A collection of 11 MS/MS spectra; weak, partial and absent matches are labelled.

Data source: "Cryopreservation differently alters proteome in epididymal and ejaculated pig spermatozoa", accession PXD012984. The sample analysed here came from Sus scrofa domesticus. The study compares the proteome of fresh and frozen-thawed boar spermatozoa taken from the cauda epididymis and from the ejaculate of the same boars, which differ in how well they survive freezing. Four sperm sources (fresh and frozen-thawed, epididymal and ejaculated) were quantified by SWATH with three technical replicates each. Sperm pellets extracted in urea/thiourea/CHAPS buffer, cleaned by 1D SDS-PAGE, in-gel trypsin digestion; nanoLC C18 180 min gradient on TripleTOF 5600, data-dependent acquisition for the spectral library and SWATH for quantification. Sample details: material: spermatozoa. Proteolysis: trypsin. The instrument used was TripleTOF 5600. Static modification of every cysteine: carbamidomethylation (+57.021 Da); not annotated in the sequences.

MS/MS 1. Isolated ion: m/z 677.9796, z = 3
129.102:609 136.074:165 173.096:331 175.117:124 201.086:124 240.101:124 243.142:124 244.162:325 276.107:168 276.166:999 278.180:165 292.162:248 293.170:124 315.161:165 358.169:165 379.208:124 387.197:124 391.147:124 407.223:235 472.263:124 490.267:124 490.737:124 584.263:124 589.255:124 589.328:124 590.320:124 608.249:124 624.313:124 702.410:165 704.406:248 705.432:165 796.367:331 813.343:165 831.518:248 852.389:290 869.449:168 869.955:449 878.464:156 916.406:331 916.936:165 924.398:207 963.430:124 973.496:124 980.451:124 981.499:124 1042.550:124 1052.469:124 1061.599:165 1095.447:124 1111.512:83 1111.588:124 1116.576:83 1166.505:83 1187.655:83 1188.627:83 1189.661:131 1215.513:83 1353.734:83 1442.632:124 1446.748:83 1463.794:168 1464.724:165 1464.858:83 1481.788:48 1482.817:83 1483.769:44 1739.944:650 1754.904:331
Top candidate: AEFNKDFQQQM[+15.9949]QNYPK (moderate)
Peak assignments: 129.102: y(1)-H2O | 136.074: Imm-Y | 201.086: b(2) | 244.162: y(2) | 407.223: y(3) | 796.367: y(6) | 813.343: b(13)++ | 852.389: b(7) | 916.406: y(14)++ | 963.430: b(8)-NH3 | 980.451: b(8) | 1052.469: y(8) | 1442.632: y(11)

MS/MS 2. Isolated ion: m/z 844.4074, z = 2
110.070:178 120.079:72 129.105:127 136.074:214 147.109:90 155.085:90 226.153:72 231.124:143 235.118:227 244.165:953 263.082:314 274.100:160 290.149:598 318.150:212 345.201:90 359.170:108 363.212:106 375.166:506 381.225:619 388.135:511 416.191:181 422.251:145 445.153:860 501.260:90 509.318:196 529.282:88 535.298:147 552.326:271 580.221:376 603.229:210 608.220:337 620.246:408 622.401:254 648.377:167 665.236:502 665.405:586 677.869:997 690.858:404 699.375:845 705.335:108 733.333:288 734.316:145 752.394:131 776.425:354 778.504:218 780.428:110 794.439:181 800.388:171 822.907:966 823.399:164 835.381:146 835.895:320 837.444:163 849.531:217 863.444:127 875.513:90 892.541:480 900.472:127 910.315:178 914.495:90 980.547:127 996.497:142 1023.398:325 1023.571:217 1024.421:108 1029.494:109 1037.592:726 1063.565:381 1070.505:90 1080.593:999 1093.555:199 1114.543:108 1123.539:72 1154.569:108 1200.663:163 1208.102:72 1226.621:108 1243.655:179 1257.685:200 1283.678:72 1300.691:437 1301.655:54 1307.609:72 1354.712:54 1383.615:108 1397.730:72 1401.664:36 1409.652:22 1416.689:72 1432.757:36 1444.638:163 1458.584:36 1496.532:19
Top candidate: no confident match

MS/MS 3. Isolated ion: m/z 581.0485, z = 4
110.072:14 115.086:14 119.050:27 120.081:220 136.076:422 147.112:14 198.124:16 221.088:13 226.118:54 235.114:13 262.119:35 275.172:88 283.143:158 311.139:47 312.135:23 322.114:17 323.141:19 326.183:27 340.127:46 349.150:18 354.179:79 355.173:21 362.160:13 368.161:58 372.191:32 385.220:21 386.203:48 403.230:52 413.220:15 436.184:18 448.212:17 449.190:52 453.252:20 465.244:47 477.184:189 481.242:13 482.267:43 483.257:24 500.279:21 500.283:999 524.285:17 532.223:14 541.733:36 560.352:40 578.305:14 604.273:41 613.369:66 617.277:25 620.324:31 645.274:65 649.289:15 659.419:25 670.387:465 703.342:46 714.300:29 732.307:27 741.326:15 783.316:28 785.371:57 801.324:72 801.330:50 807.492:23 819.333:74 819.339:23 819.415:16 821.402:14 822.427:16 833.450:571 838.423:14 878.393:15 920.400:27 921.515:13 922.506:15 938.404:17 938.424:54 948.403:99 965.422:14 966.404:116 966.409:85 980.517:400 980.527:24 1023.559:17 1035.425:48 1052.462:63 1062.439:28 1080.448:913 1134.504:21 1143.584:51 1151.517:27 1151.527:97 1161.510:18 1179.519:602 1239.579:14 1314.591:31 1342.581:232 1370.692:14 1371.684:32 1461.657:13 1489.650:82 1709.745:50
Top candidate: unidentified

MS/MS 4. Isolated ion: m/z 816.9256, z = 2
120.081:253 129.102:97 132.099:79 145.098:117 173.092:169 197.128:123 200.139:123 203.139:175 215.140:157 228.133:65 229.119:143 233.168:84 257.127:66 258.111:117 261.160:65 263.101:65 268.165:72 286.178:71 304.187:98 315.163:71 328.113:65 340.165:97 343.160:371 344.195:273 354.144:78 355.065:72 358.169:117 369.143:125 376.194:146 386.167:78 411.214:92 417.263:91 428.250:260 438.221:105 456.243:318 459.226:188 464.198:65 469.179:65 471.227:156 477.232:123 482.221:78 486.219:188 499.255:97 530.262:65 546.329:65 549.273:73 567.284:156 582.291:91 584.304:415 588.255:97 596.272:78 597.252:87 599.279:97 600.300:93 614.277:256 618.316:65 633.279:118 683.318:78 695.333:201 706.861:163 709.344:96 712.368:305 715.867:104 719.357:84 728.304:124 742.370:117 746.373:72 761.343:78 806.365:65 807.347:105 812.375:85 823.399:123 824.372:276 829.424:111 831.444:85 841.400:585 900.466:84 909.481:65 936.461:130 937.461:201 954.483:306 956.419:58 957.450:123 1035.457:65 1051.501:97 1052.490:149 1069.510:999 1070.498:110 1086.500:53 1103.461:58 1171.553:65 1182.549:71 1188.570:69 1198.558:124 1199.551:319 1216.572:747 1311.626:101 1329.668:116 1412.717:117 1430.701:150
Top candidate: unidentified

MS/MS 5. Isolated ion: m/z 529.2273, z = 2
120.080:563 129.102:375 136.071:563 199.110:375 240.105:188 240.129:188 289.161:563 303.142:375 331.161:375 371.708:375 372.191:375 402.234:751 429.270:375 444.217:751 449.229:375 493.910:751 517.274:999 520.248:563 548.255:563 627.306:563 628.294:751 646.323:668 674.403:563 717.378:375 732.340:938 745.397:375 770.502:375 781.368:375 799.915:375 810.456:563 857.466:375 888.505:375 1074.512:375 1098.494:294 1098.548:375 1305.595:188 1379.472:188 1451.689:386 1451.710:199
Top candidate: unidentified

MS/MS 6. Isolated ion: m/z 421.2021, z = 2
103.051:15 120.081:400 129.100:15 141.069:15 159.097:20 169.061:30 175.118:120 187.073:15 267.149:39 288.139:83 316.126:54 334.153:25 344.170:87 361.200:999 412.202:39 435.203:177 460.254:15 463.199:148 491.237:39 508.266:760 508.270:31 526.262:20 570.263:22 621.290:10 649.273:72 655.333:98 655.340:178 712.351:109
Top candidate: unassigned

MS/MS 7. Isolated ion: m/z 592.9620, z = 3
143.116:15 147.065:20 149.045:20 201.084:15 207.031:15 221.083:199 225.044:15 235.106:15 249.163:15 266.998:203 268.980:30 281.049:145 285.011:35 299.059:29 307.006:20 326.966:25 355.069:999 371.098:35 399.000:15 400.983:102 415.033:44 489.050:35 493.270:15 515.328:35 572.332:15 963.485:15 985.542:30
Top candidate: none found

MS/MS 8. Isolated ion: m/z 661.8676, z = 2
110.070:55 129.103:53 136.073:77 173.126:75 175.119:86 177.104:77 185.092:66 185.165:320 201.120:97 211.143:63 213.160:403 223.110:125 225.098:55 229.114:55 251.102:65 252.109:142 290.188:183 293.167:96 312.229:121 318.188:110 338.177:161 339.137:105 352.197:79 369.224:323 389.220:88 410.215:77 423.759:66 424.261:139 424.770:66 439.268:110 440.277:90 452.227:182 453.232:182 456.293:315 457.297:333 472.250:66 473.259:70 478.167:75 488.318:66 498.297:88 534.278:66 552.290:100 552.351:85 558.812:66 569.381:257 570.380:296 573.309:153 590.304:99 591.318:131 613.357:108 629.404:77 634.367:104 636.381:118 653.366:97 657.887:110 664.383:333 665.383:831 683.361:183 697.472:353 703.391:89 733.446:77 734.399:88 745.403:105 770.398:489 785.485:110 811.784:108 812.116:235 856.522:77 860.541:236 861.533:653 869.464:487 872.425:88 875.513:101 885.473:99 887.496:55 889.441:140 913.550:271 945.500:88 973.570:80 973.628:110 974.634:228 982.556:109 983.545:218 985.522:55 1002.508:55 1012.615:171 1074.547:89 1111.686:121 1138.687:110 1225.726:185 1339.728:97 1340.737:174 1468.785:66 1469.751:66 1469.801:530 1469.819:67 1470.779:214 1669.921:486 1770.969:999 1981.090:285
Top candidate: unassigned

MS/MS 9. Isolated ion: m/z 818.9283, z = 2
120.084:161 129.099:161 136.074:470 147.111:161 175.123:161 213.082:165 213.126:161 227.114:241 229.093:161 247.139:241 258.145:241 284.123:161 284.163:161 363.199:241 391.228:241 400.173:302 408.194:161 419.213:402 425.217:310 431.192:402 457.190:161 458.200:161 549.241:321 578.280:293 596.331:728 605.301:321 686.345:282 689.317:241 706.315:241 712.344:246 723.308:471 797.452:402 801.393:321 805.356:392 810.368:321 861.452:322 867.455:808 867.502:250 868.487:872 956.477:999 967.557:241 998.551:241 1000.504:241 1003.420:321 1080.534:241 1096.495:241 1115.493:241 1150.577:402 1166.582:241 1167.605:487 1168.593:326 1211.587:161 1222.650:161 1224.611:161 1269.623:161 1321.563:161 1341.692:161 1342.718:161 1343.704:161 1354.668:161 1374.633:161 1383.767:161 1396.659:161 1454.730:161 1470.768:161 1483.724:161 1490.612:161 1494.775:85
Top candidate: no confident match

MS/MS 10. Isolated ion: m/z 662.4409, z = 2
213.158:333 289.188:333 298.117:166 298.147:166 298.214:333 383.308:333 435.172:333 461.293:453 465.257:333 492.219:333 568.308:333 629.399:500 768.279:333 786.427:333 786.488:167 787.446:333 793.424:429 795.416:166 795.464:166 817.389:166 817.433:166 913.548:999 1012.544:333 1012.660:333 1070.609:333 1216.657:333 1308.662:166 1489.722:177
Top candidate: no reliable match

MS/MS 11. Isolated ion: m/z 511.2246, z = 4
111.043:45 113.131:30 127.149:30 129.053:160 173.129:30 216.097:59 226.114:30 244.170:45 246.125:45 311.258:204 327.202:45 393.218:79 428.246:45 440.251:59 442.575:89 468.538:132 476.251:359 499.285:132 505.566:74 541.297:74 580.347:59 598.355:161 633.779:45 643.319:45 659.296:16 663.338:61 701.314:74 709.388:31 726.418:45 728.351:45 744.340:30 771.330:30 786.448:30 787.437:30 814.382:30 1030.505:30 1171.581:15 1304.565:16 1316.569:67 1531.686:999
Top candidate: not identified